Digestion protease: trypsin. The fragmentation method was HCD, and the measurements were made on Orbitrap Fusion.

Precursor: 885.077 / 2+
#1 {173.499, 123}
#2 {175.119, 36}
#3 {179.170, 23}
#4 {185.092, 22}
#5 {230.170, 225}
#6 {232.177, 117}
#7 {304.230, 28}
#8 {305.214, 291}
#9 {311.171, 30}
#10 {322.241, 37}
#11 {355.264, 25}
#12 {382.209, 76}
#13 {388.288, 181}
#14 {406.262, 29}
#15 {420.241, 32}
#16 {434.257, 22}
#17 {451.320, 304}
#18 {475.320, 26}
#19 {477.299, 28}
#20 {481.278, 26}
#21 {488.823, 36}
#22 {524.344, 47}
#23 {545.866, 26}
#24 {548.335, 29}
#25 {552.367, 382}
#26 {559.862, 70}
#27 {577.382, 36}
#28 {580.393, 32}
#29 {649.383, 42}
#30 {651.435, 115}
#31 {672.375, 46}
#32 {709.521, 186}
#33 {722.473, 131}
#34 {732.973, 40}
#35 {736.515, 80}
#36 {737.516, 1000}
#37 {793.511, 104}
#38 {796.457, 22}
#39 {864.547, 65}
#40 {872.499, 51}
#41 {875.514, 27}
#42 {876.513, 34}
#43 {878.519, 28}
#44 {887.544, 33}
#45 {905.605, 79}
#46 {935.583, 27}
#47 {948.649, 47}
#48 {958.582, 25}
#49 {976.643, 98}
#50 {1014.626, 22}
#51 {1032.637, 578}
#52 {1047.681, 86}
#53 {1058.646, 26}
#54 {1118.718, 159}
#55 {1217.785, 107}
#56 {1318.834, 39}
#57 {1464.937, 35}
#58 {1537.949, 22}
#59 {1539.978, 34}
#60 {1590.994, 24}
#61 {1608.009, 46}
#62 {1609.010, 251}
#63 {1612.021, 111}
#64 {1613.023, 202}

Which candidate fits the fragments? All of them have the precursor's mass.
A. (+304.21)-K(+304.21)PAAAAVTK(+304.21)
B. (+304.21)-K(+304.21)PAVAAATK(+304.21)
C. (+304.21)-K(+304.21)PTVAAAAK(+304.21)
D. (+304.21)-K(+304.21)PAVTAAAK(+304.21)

Pick A, (+304.21)-K(+304.21)PAAAAVTK(+304.21). b and y ions with a match: 18 for A, 9 for B, 5 for C and 7 for D.

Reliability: 99%
Assignments: {"y1+": 451.320, "y2+": 552.367, "y3+": 651.435, "y4+": 722.473, "y5+": 793.511, "y6+": 864.547, "y7+": 935.583, "y8+": 1032.637, "b1+": 737.516, "b3+": 905.605, "b4+": 976.643, "b4++": 488.823, "b5+": 1047.681, "b5++": 524.344, "b6+": 1118.718, "b6++": 559.862, "b7+": 1217.785, "b8+": 1318.834, "y8-H2O+": 1014.626, "a1+": 709.521, "a4+": 948.649, "int. PAAA": 311.171, "int. PAAAA": 382.209, "int. PAAAAV": 481.278, "cleaved tag": 305.214}